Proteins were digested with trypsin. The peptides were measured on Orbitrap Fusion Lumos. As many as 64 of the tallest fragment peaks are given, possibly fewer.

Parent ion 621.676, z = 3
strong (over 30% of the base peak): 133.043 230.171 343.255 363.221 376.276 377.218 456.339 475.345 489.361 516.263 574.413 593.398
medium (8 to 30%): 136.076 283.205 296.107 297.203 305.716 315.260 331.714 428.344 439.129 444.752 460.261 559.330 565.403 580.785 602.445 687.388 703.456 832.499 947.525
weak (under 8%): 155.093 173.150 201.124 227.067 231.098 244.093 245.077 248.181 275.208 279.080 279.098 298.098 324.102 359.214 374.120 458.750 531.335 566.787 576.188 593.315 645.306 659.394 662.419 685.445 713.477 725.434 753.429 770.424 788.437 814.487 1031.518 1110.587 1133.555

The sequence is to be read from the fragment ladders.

The precursor ion at m/z 621.676 carries charge 3+, so its neutral mass is 1862.006 Da.

Here is the y series, read from the C-terminus and starting from water plus a proton (19.018):
y1 376.276: +357.258 = K(+229.16)
y2 475.345: +99.069 = V
y3 574.413: +99.068 = V
y4 703.456: +129.043 = E
y5 832.499: +129.043 = E
y6 947.525: +115.026 = D
y7 1110.587: +163.062 = Y
What is left from the last y ion to MH+: 752.43 = unidentified residues

b series (read from the N-terminus; start 1.007, a proton):
b1 343.255: +342.248 = L/I with the terminal +229.16
b2 456.339: +113.084 = L/I
b3 593.398: +137.059 = H
b4 753.429: +160.031 = C(+57.02)
b6 1031.518: +278.089 = a gap that fits D + Y, or F + M, or M + M(+15.99) (order open)

The peptide in the match is [TMT6plex]-LIHC[Carbamidomethyl]YDEEVVK[TMT6plex], at 1862.001 Da by calculation. These steps cannot tell L from I.

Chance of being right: 99%
Peak labels: y1+ = 376.276; y2+ = 475.345; y3+ = 574.413; y4+ = 703.456; y5+ = 832.499; y6+ = 947.525; y7+ = 1110.587; b1+ = 343.255; b2+ = 456.339; b3+ = 593.398; b3++ = 297.203; b4+ = 753.429; b4++ = 377.218; b5++ = 458.750; b6+ = 1031.518; b6++ = 516.263; b7++ = 580.785; b8++ = 645.306; y4-H2O+ = 685.445; y5-H2O+ = 814.487; a1+ = 315.260; a2+ = 428.344; a3+ = 565.403; a4+ = 725.434; int. DE-H2O = 227.067; int. DE = 245.077; int. YD = 279.098; int. C[Carbamidomethyl]Y-CO = 296.107; int. HC[Carbamidomethyl] = 298.098; int. C[Carbamidomethyl]Y = 324.102; int. DEE = 374.120; int. C[Carbamidomethyl]YD = 439.129; int. HC[Carbamidomethyl]YD = 576.188; imm C(cam) = 133.043; imm Y = 136.076; intact tag = 230.171